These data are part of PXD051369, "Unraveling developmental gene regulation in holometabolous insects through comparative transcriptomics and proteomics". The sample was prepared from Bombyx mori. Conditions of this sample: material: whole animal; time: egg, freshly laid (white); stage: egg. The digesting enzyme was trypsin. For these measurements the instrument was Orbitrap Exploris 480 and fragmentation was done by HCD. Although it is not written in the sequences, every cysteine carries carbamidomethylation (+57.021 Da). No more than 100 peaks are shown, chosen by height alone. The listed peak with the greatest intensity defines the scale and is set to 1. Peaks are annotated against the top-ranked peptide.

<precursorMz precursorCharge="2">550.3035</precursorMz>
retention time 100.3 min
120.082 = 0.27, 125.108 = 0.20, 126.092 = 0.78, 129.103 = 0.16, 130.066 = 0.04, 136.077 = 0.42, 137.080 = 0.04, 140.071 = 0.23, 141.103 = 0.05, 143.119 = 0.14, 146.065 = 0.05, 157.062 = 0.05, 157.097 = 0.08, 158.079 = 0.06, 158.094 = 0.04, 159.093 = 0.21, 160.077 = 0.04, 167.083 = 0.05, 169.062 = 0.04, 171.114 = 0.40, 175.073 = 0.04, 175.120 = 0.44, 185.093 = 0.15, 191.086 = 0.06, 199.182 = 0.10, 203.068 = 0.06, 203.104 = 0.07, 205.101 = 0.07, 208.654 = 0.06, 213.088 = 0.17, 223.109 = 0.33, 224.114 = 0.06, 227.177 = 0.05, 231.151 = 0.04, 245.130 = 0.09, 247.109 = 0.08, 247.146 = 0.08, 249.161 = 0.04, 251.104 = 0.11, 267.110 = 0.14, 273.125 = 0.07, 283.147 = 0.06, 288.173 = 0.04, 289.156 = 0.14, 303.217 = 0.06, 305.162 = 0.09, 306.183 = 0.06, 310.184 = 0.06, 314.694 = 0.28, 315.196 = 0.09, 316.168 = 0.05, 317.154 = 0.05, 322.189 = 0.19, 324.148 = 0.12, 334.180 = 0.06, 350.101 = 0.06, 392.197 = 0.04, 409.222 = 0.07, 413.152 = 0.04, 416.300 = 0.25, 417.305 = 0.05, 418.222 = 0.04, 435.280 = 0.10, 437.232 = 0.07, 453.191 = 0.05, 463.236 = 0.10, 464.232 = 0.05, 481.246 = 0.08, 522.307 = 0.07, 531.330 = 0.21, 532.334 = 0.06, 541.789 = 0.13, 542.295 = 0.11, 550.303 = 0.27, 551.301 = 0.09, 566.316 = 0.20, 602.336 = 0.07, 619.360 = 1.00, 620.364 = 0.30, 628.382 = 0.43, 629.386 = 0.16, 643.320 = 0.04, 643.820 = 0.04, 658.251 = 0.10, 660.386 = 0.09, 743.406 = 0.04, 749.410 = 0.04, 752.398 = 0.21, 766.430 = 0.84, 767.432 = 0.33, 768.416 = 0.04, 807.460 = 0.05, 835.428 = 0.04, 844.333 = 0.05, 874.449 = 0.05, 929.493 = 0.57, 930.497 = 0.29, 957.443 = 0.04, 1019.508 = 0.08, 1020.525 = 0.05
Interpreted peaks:
- immonium F, 120.082
- immonium Y, 136.077
- immonium Y isotope, 137.080
- a1, 143.119
- y1-NH3, 158.094
- b1, 171.114
- y1, 175.120
- int(FP), 245.130
- y2-NH3, 305.162
- a2, 306.183
- y5(2+), 310.184
- b2-H2O, 316.168
- b2-NH3, 317.154
- y2, 322.189
- b2, 334.180
- y3-NH3, 392.197
- y3, 409.222
- b3-H2O, 463.236
- b3, 481.246
- y4, 522.307
- precursor-NH3(2+), 541.789
- precursor-NH3(2+) isotope, 542.295
- precursor(2+), 550.303
- y5-NH3, 602.336
- y5, 619.360
- y5 isotope, 620.364
- y6-NH3, 749.410
- y6, 766.430
- y6 isotope, 767.432
- y7, 929.493
- y7 isotope, 930.497
Putative IDs:
#1 (+42.01)-KYFPLSFR [fairly confident, 90%]
Modified residues: acetylation on the N-terminus
Formula: C55H78N12O12
Calculated mass: 1098.5862 Da
Intensity explained: 48%
Bonds covered: 7 of 7
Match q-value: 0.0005
Neutral mass: 1098.592 Da
Order not fixed by the main ion series: none